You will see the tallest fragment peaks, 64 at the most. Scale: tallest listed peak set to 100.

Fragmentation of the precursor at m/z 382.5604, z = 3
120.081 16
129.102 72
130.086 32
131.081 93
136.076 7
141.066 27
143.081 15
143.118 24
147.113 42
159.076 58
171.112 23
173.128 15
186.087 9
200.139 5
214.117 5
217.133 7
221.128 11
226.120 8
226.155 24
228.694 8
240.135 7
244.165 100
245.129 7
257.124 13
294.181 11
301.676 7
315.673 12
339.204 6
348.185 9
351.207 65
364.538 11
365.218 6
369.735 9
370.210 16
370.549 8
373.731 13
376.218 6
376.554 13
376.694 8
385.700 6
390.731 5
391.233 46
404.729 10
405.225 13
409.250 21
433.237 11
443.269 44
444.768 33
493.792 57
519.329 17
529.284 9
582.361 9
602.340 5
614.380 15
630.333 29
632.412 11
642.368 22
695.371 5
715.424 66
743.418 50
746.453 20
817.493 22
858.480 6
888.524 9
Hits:
1. GTVAANIKPFK: tentative
2. GTVAANLKPFK: tentative
Leucine and isoleucine cannot be told apart here.
Measured neutral mass: 1144.659 Da
Ion assignments under the best match:
120.081 16 F immonium
129.102 72 y1-H2O+
130.086 32 y1-NH3+
131.081 93 a2+
136.076 7 ?
141.066 27 b2-H2O+
143.081 15 ?
143.118 24 ?
147.113 42 y1+
159.076 58 b2+
171.112 23 ?
173.128 15 ?
186.087 9 ?
200.139 5 ?
214.117 5 ?
217.133 7 ?
221.128 11 ?
226.120 8 ?
226.155 24 ?
228.694 8 ?
240.135 7 b3-H2O+
244.165 100 ?
245.129 7 ?
257.124 13 internal-AAN
294.181 11 y2+
301.676 7 ?
315.673 12 ?
339.204 6 ?
348.185 9 ?
351.207 65 ?
364.538 11 ?
365.218 6 y6-NH3++
369.735 9 ?
370.210 16 internal-AANI
370.549 8 ?
373.731 13 y6++
376.218 6 ?
376.554 13 precursor-H2O+++
376.694 8 ?
385.700 6 ?
390.731 5 ?
391.233 46 y3+
404.729 10 ?
405.225 13 ?
409.250 21 y7++
433.237 11 ?
443.269 44 ?
444.768 33 y8++
493.792 57 ?
519.329 17 y4+
529.284 9 ?
582.361 9 ?
602.340 5 ?
614.380 15 ?
630.333 29 ?
632.412 11 y5+
642.368 22 ?
695.371 5 ?
715.424 66 ?
743.418 50 ?
746.453 20 y6+
817.493 22 y7+
858.480 6 ?
888.524 9 y8+

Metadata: Protease: trypsin. The spectra come from Q Exactive HF, and fragmentation was by HCD.